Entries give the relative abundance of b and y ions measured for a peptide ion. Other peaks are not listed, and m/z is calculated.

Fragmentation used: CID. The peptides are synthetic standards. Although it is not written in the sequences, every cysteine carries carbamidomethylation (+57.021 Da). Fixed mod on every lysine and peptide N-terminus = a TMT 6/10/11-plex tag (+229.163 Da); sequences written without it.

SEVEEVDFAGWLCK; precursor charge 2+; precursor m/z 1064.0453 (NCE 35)
(317.202 4) [b1]; (376.276 15) [y1]; (446.245 20) [b2];
(536.306 22) [y2]; (545.313 10) [b3]; (649.390 32) [y3];
(674.356 21) [b4]; (727.371 2) [y10^2]; (791.892 2) [y11^2];
(803.398 43) [b5]; (835.470 15) [y4]; (841.427 2) [y12^2];
(892.491 45) [y5]; (902.467 22) [b6]; (905.948 5) [y13^2];
(963.528 53) [y6]; (1017.494 100) [b7]; (1110.597 65) [y7];
(1164.562 18) [b8]; (1225.624 33) [y8]; (1235.599 28) [b9];
(1292.621 14) [b10]; (1324.692 17) [y9]; (1453.735 9) [y10];
(1478.700 8) [b11]; (1582.777 11) [y11]; (1591.784 11) [b12];
(1681.846 5) [y12]; (1751.815 5) [b13]; (1810.888 5) [y13]

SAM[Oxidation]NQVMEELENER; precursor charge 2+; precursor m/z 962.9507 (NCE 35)
(418.204 33) [y3]; (660.331 67) [y5]; (789.374 33) [y6];
(918.416 100) [y7]; (1049.457 33) [y8]; (1136.528 33) [b8];
(1265.570 33) [b9]

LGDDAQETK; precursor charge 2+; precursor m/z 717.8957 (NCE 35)
(343.254 14) [b1]; (367.716 6) [y4^2]; (376.276 51) [y1];
(400.276 18) [b2]; (403.234 1) [y5^2]; (460.748 11) [y6^2];
(477.323 35) [y2]; (515.303 90) [b3]; (518.261 2) [y7^2];
(606.366 22) [y3]; (630.330 100) [b4]; (701.367 37) [b5];
(734.425 10) [y4]; (805.462 93) [y5]; (829.425 7) [b6];
(920.489 71) [y6]; (958.468 27) [b7]; (1035.516 11) [y7];
(1059.516 19) [b8]; (1092.537 28) [y8]

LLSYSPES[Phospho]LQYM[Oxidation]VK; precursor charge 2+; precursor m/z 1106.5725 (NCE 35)
(343.254 4) [b1]; (376.276 20) [y1]; (456.338 6) [b2];
(475.344 5) [y2]; (543.370 7) [b3]; (597.296 2) [y7^2];
(622.380 3) [y3]; (661.817 3) [y8^2]; (706.434 11) [b4];
(710.343 4) [y9^2]; (753.859 3) [y10^2]; (785.443 9) [y4];
(793.466 23) [b5]; (835.391 3) [y11^2]; (878.907 9) [y12^2];
(890.518 11) [b6]; (913.501 9) [y5]; (935.449 5) [y13^2];
(1019.561 20) [b7]; (1026.586 100) [y6]; (1186.559 1) [b8];
(1193.584 8) [y7]; (1299.644 4) [b9]; (1322.626 8) [y8];
(1419.679 7) [y9]; (1427.702 4) [b10]; (1506.711 5) [y10];
(1590.765 4) [b11]; (1669.775 2) [y11]; (1737.801 2) [b12];
(1756.807 3) [y12]; (1836.869 5) [b13]; (1869.891 2) [y13]

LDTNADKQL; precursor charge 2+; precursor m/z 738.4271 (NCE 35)
(343.254 9) [b1]; (458.281 50) [b2]; (459.266 8) [y6^2];
(559.329 5) [b3]; (608.851 27) [b7^2]; (617.418 100) [y3];
(672.880 64) [b8^2]; (673.372 43) [b4]; (732.445 5) [y4];
(744.409 3) [b5]; (803.482 8) [y5]; (859.436 95) [b6];
(917.525 9) [y6]; (1018.573 50) [y7]; (1133.600 18) [y8]

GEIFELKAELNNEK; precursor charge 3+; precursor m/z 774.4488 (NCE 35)
(287.192 5) [b1]; (376.276 37) [y1]; (416.234 38) [b2];
(488.269 1) [y6^2]; (505.318 14) [y2]; (529.318 20) [b3];
(619.361 24) [y3]; (638.389 82) [b7^2]; (673.908 32) [b8^2];
(676.387 20) [b4]; (702.417 18) [y8^2]; (733.404 40) [y4];
(738.429 69) [b9^2]; (758.959 29) [y9^2]; (794.971 41) [b10^2];
(805.429 49) [b5]; (823.480 19) [y10^2]; (846.488 54) [y5];
(851.993 51) [b11^2]; (897.014 46) [y11^2]; (909.014 15) [b12^2];
(918.513 18) [b6]; (953.556 49) [y12^2]; (973.535 59) [b13^2];
(975.531 27) [y6]; (1018.077 10) [y13^2]; (1046.568 100) [y7];
(1275.771 4) [b7]; (1346.808 3) [b8]; (1403.826 3) [y8];
(1475.851 3) [b9]; (1516.910 1) [y9]; (1588.935 2) [b10];
(1702.978 1) [b11]; (1793.021 1) [y11]

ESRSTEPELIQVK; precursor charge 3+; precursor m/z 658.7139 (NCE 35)
(301.677 4) [b3^2]; (345.193 4) [b4^2]; (359.213 7) [b1];
(376.276 63) [y1]; (395.716 5) [b5^2]; (446.245 13) [b2];
(460.238 65) [b6^2]; (475.344 53) [y2]; (479.810 2) [y6^2];
(508.764 7) [b7^2]; (528.337 9) [y7^2]; (573.285 70) [b8^2];
(592.858 3) [y8^2]; (602.346 6) [b3]; (603.403 57) [y3];
(629.827 100) [b9^2]; (643.382 18) [y9^2]; (686.370 58) [b10^2];
(689.378 1) [b4]; (716.487 26) [y4]; (750.399 70) [b11^2];
(764.948 3) [y11^2]; (790.426 4) [b5]; (799.933 27) [b12^2];
(829.571 15) [y5]; (919.468 8) [b6]; (958.613 1) [y6];
(1055.666 11) [y7]; (1145.564 3) [b8]; (1258.648 5) [b9];
(1372.788 5) [y10]

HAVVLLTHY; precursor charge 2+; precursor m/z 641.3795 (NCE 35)
(319.140 45) [y2]; (367.229 9) [b1]; (375.247 14) [b5^2];
(420.188 22) [y3]; (431.789 11) [b6^2]; (438.266 8) [b2];
(482.313 16) [b7^2]; (533.272 14) [y4]; (537.335 45) [b3];
(550.843 100) [b8^2]; (636.403 4) [b4]; (646.356 2) [y5];
(745.424 4) [y6]; (749.487 38) [b5]; (844.493 4) [y7];
(862.571 59) [b6]; (915.530 9) [y8]; (963.619 60) [b7]

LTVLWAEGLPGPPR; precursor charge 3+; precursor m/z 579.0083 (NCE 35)
(262.153 15) [y5^2]; (343.254 1) [b1]; (369.224 5) [y3];
(411.727 3) [y8^2]; (426.246 6) [y4]; (444.302 1) [b2];
(447.246 3) [y9^2]; (523.299 100) [y5]; (540.285 3) [y10^2];
(543.370 4) [b3]; (636.383 4) [y6]; (646.362 1) [y12^2];
(656.454 9) [b4]; (693.404 14) [y7]; (822.447 16) [y8];
(842.534 10) [b5]; (893.484 2) [y9]; (913.571 3) [b6];
(1099.635 12) [b8]; (1212.719 6) [b9]

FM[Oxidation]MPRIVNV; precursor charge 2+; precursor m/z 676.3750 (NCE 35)
(232.129 3) [y2]; (349.221 28) [y6^2]; (377.239 24) [b1];
(444.282 10) [y4]; (454.738 17) [b5^2]; (511.280 7) [b6^2];
(524.274 14) [b2]; (560.814 38) [b7^2]; (600.383 10) [y5];
(617.836 100) [b8^2]; (655.315 31) [b3]; (697.436 21) [y6];
(828.476 17) [y7]; (975.511 17) [y8]; (1120.621 3) [b7]